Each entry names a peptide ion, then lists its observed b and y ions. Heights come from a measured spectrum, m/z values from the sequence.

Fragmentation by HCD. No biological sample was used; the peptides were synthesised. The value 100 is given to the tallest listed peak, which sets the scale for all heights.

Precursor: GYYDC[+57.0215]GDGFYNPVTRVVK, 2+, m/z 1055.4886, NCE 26
	147.113 = 8 [y1]
	221.092 = 8 [b2]
	246.181 = 12 [y2]
	345.250 = 4 [y3]
	384.155 = 6 [b3]
	499.182 = 9 [b4]
	501.351 = 10 [y4]
	602.398 = 15 [y5]
	640.362 = 12 [y11 2+]
	659.213 = 7 [b5]
	701.467 = 4 [y6]
	716.234 = 4 [b6]
	726.386 = 4 [y13 2+]
	798.520 = 66 [y7]
	806.401 = 100 [y14 2+]
	831.261 = 29 [b7]
	863.914 = 30 [y15 2+]
	883.367 = 6 [b15 2+]
	888.283 = 4 [b8]
	912.562 = 35 [y8]
	932.902 = 15 [b16 2+]
	945.446 = 45 [y16 2+]
	982.436 = 20 [b17 2+]
	1026.978 = 6 [y17 2+]
	1035.351 = 12 [b9]
	1075.626 = 29 [y9]
	1198.415 = 8 [b10]
	1222.694 = 8 [y10]
	1279.716 = 67 [y11]
	1312.458 = 11 [b11]
	1394.743 = 11 [y12]
	1451.764 = 22 [y13]
	1508.579 = 4 [b13]
	1611.795 = 10 [y14]
	1726.822 = 8 [y15]
	1765.728 = 3 [b15]
	1864.796 = 6 [b16]
	1963.864 = 4 [b17]

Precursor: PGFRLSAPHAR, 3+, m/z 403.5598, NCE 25
	155.081 = 3 [b2]
	175.119 = 6 [y1]
	192.111 = 2 [y3 2+]
	229.629 = 1 [b4 2+]
	240.638 = 27 [y4 2+]
	246.156 = 5 [y2]
	276.156 = 2 [y5 2+]
	286.171 = 1 [b5 2+]
	329.687 = 7 [b6 2+]
	365.206 = 7 [b7 2+]
	383.215 = 12 [y3]
	413.732 = 2 [b8 2+]
	454.265 = 1 [y8 2+]
	480.268 = 22 [y4]
	482.262 = 3 [b9 2+]
	527.799 = 16 [y9 2+]
	551.305 = 3 [y5]
	556.310 = 100 [y10 2+]
	638.337 = 2 [y6]
	658.367 = 4 [b6]
	729.404 = 16 [b7]

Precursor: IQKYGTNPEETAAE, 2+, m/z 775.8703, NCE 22
	148.060 = 22 [y1]
	219.098 = 60 [y2]
	242.150 = 77 [b2]
	290.135 = 21 [y3]
	370.245 = 19 [b3]
	391.182 = 27 [y4]
	516.261 = 3 [b9 2+]
	520.225 = 10 [y5]
	533.308 = 16 [b4]
	580.783 = 10 [b10 2+]
	590.330 = 7 [b5]
	631.307 = 28 [b11 2+]
	655.299 = 3 [y12 2+]
	666.825 = 73 [b12 2+]
	691.377 = 16 [b6]
	702.344 = 100 [b13 2+]
	719.328 = 20 [y13 2+]
	746.320 = 81 [y7]
	805.420 = 59 [b7]
	860.363 = 9 [y8]
	902.473 = 2 [b8]
	961.411 = 2 [y9]
	1018.432 = 7 [y10]
	1031.516 = 9 [b9]
	1160.558 = 19 [b10]
	1181.496 = 16 [y11]
	1261.606 = 12 [b11]
	1309.591 = 27 [y12]
	1332.643 = 16 [b12]
	1403.680 = 3 [b13]

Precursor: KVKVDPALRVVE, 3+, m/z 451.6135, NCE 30
	148.060 = 58 [y1]
	228.171 = 12 [b2]
	247.129 = 7 [y2]
	285.684 = 50 [b5 2+]
	334.211 = 8 [b6 2+]
	369.729 = 13 [b7 2+]
	392.240 = 50 [y7 2+]
	426.271 = 3 [b8 2+]
	455.334 = 6 [b4]
	499.287 = 2 [y9 2+]
	502.298 = 22 [y4]
	504.322 = 9 [b9 2+]
	553.856 = 24 [b10 2+]
	563.335 = 8 [y10 2+]
	570.361 = 19 [b5]
	603.390 = 18 [b11 2+]
	612.869 = 7 [y11 2+]
	615.382 = 83 [y5]
	686.420 = 42 [y6]
	738.451 = 4 [b7]
	783.472 = 100 [y7]
	898.499 = 5 [y8]
	997.568 = 5 [y9]

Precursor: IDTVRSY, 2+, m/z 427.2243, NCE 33
	182.081 = 21 [y1]
	229.118 = 12 [b2]
	269.113 = 5 [y2]
	330.166 = 1 [b3]
	425.214 = 7 [y3]
	524.283 = 15 [y4]
	585.336 = 1 [b5]
	625.330 = 73 [y5]
	672.367 = 2 [b6]
	740.357 = 100 [y6]